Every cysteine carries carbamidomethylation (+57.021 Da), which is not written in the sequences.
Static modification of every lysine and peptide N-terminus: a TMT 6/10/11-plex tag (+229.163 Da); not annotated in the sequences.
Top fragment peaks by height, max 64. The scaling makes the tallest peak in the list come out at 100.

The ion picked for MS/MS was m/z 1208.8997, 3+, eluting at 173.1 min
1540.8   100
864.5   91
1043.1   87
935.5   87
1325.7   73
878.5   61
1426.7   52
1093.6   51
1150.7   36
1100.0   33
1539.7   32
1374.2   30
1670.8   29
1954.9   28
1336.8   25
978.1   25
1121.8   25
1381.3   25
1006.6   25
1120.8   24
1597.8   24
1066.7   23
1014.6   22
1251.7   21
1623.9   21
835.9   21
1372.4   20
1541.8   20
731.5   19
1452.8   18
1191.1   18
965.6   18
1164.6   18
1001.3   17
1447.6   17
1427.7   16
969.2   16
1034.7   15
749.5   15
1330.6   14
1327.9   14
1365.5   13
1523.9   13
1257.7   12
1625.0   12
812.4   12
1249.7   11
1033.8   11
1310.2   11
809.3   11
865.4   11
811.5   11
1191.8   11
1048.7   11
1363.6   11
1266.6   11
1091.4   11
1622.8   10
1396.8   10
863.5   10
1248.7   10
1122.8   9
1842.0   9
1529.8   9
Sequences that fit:
1. GSDELFSTCVTNGPFIMSSNSASAAN(deam)GNDSK (prob. 0.95)
Modified residues: deamidation on N26
Chemical formula: C145[13C]8H240N38[15N]2O57S2
Monoisotopic mass: 3623.6762 Da
Explained intensity: 82%
Bond coverage: 19 of 30
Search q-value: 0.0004
Taxon: Homo sapiens
Observed mass: 3623.677 Da
Stretches of unproven order: G1-L5, C9-V10, P14-F15, S19-N20, G27-K31
Fragment matches:
| m/z | ion |
|---|---|
| 749.5 | y(5) |
| 864.5 | y(6) +N(deam) |
| 935.5 | y(7) +A |
| 1006.6 | y(8) +A |
| 1093.6 | y(9) +S |
| 1164.6 | y(10) +A |
| 1251.7 | y(11) +S |
| 1452.8 | y(13) +SN |
| 1539.7 | y(14) +S |
| 1670.8 | y(15) +M |
| 835.9 | y(15)++ |
| 1014.6 | y(18)++ +PFI |
| 1043.1 | y(19)++ +G |
| 1100.0 | y(20)++ +N |
| 1150.7 | y(21)++ +T |
| 1330.6 | y(24)++ +TCV |
| 1374.2 | y(25)++ +S |
| 1447.6 | y(26)++ +F |
| 731.5 | b(5) |
| 878.5 | b(6) +F |
| 965.6 | b(7) +S |
| 1066.7 | b(8) +T |
| 1325.7 | b(10) +CV |
| 1426.7 | b(11) +T |
| 1540.8 | b(12) +N |
| 1597.8 | b(13) +G |
| 1842.0 | b(15) +PF |
| 1954.9 | b(16) +I |
| 978.1 | b(16)++ |
| 1266.6 | b(22)++ |
| 1310.2 | b(23)++ +S |
| 1381.3 | b(25)++ +AA |
| 1191.1 | y(22)-H2O++ |
| 969.2 | b(16)-H2O++ |
| 1121.8 | b(19)-H2O++ |
| 1257.7 | b(22)-H2O++ |
| 1336.8 | b(24)-H2O++ |
| 1372.4 | b(25)-H2O++ |
| 865.4 | y(6) M+1 |
| 1427.7 | b(11) M+1 |
| 1541.8 | b(12) M+1 |

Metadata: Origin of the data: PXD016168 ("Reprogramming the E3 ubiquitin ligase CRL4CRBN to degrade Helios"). The specimen is from Homo sapiens. Recorded for this sample: run type: fraction series; strain: Jurkat; material: cells; health: T-cell acute lymphoblastic leukemia cell line; time: 4 hours; tmt channels: vehicle (DMSO) x3, ALV1 1 µM, ALV2 1 µM; fraction: 12. Proteolysis: trypsin. Peptides were fragmented with CID and the spectra were recorded on Orbitrap Fusion Lumos. Fragments were measured at unit resolution, so match them within 0.5 m/z.